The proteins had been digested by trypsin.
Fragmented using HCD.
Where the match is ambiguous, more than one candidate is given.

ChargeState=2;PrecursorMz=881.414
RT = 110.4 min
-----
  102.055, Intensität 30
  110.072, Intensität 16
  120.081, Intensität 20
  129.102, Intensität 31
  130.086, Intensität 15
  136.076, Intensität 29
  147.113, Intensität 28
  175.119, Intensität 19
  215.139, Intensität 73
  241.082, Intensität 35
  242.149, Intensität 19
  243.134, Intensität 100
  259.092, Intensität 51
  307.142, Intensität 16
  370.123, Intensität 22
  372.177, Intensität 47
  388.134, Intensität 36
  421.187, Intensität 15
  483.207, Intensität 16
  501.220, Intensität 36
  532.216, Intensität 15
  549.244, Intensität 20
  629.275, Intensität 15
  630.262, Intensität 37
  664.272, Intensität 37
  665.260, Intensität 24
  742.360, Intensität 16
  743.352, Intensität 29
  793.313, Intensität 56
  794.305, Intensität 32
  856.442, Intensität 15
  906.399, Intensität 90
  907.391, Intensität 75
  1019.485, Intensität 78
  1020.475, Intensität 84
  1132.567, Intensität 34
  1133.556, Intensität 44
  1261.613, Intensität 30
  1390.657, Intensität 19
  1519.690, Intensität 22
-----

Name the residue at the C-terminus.
Lysine, K.

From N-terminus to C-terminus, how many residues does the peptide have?
Length: 14 residues.

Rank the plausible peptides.
LEEEQ[Deamidated]IILEDQNC[Carbamidomethyl]K, 0.99

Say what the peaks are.
mz,ion
102.06,imm(E)
129.10,y1-H2O
130.09,y1-NH3
147.11,y1
215.14,a2
241.08,internal-EE-H2O
243.13,b2
259.09,internal-EE
307.14,y2
370.12,internal-EEE-H2O
372.18,b3
388.13,internal-EEE
421.19,y3
483.21,b4-H2O
501.22,b4
532.22,y4-NH3
549.24,y4
630.26,b5
664.27,y5
743.35,b6
793.31,y6
906.40,y7
1019.49,y8
1132.57,y9
1261.61,y10
1390.66,y11
1519.69,y12

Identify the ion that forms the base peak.
At m/z 243.134: b2, corresponding to the first 2 residues (LE), charge 1+.

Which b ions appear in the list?
b2, b3, b4, b5 and b6.

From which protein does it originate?
Myosin-9 (MYH9, P35579), residues 976 to 989.

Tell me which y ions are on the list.
y1, y2, y3, y4, y5, y6, y7, y8, y9, y10, y11 and y12.